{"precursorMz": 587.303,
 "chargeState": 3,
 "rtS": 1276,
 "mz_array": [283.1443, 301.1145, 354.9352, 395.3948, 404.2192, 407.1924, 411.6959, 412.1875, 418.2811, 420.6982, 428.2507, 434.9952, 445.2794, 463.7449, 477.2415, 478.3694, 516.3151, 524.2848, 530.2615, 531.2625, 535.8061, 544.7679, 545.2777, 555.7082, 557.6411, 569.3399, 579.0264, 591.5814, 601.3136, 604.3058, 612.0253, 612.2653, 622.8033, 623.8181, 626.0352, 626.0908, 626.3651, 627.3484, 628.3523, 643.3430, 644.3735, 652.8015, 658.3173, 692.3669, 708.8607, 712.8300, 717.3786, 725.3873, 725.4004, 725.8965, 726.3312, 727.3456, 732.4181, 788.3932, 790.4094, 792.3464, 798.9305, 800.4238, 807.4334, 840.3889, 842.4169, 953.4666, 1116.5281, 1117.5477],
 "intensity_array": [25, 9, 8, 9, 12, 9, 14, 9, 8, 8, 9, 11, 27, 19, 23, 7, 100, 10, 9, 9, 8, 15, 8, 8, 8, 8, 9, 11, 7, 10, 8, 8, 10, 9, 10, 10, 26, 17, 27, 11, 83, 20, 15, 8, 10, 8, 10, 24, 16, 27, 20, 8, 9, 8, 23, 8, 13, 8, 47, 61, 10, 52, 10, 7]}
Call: YFTKGGADLYQAQLKG
Probability: 99%
Chemical formula: C81H122N20O24; Theoretical neutral mass: 1758.8941 Da; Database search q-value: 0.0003; Source protein: Semenoclotin (Q62216); Protein positions: 360-375; Taxon: Mus musculus; Precursor neutral mass: 1758.887 Da; Residues whose order the peaks leave open: K4-D8, Q13-G16
Peak identities: 445.2794 = y4 | 516.3151 = y5 | 644.3735 = y6 | 807.4334 = y7 | 404.2192 = y7^2 | 725.3873 = y14^2 | 798.9305 = y15^2 | 412.1875 = b3 | 840.3889 = b8 | 420.6982 = b8^2 | 953.4666 = b9 | 477.2415 = b9^2 | 1116.5281 = b10 | 622.8033 = b11^2 | 658.3173 = b12^2 | 428.2507 = y4-NH3 | 627.3484 = y6-NH3 | 790.4094 = y7-NH3 | 545.2777 = y10-NH3^2 | 411.6959 = b8-H2O^2 | 283.1443 = a2 | 301.1145 = internal GGAD

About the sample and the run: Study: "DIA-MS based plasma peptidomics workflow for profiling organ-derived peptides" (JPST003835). Organism of origin: Mus musculus. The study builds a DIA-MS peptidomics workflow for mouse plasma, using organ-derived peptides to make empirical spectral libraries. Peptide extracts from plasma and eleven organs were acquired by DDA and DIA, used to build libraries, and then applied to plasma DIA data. Sample conditions: material: muscle; extract: endogenous peptide extract. No enzymatic digestion preceded the measurement of these peptides. MS/MS acquired on timsTOF HT.